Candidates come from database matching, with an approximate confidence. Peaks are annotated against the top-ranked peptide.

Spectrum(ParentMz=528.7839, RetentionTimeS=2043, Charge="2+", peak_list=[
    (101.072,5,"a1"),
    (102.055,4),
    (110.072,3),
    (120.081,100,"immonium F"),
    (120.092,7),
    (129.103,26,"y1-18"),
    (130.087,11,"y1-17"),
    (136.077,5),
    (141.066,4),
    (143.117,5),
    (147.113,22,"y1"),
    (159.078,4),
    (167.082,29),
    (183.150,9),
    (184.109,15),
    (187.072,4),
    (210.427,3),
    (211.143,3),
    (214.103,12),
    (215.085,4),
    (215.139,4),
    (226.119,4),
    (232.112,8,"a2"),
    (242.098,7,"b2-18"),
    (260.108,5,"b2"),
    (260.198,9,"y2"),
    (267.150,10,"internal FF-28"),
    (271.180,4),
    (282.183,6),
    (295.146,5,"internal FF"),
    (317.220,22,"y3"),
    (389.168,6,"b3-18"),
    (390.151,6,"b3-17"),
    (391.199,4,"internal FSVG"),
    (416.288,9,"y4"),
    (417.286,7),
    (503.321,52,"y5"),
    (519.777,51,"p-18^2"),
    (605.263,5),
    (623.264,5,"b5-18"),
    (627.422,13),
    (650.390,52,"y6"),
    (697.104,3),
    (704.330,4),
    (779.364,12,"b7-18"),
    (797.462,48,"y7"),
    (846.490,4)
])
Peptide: QMFFSVGLK (confident)
Error: +5.5 ppm | Explained intensity: 74% | Cleavages seen: 7 of 8 | Measured neutral mass: 1055.553 Da | Residues the ladder does not order: Q1-M2

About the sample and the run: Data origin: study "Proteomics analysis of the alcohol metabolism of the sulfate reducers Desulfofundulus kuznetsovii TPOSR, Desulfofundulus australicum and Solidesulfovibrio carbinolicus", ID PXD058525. The sample: material: cells; genotype: wild type; treatment: electron donor: methanol; dose: 20 mM; medium: sulfate basal medium with cobalt and vitamin B12; time: mid-exponential phase. Digestion: trypsin. Fragmentation was carried out by HCD, with Orbitrap Exploris 480 as the instrument.